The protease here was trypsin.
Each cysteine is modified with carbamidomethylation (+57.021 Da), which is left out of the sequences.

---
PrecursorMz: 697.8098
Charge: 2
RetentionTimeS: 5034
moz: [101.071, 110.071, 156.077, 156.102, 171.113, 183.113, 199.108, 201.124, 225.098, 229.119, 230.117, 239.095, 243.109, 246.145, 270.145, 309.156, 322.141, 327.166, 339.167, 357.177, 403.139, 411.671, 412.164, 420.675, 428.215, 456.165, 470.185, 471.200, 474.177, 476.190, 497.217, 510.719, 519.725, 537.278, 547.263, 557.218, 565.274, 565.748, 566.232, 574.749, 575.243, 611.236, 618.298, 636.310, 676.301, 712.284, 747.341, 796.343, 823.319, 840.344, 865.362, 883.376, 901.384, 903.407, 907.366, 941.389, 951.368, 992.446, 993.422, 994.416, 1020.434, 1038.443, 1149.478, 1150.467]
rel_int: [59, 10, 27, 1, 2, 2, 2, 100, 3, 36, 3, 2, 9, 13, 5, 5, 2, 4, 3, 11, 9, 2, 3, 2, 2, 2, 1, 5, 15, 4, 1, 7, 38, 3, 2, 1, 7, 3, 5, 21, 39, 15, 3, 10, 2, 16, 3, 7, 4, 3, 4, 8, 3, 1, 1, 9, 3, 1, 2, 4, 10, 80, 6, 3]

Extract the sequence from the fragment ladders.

The neutral mass calculated from the precursor m/z 697.8098 and charge 2+ is 1393.605 Da.

y series, C-terminal residue first, counted from water plus a proton (19.018):
y1 156.077: +137.059 = H
y2 243.109: +87.032 = S
y3 403.139: +160.030 = C(+57.02)
y4 474.177: +71.038 = A
y5 611.236: +137.059 = H
y6 712.284: +101.048 = T
y7 840.344: +128.060 = Q
y8 941.389: +101.045 = T
y9 1038.443: +97.054 = P
Difference between MH+ and the last y ion: 356.17 = a gap (residues unknown)

From a start of one proton (1.007), the b ions read from the N-terminal end:
b2 229.119: +228.112 = a gap that could be D + L/I, or E + V, or M + P
b3 357.177: +128.058 = Q

Reading, N- to C-terminus: <gap 228.112>QPTQTHACSH (unresolved stretches are given as masses).

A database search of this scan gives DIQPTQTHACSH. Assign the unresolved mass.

Gap 228.112 -> DI (228.111)
Its calculated mass is 1393.604 Da, and the precursor gives 1393.605.

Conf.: very high, 99%
Fragment ions: 156.077 (y1) | 243.109 (y2) | 403.139 (y3) | 474.177 (y4) | 611.236 (y5) | 712.284 (y6) | 840.344 (y7) | 420.675 (y7 2+) | 941.389 (y8) | 471.200 (y8 2+) | 1038.443 (y9) | 519.725 (y9 2+) | 229.119 (b2) | 357.177 (b3) | 225.098 (y2-H2O) | 456.165 (y4-H2O) | 823.319 (y7-NH3) | 411.671 (y7-H2O 2+) | 412.164 (y7-NH3 2+) | 1020.434 (y9-H2O) | 510.719 (y9-H2O 2+) | 1149.478 (y10-NH3) | 574.749 (y10-H2O 2+) | 575.243 (y10-NH3 2+) | 339.167 (b3-H2O) | 201.124 (a2) | 171.113 (PT-CO internal) | 199.108 (PT internal) | 309.156 (QPT-H2O internal) | 327.166 (QPT internal) | 428.215 (PTQT internal) | 470.185 (THAC internal) | 565.274 (PTQTH internal) | 636.310 (PTQTHA internal) | 101.071 (Imm-Q) | 110.071 (Imm-H)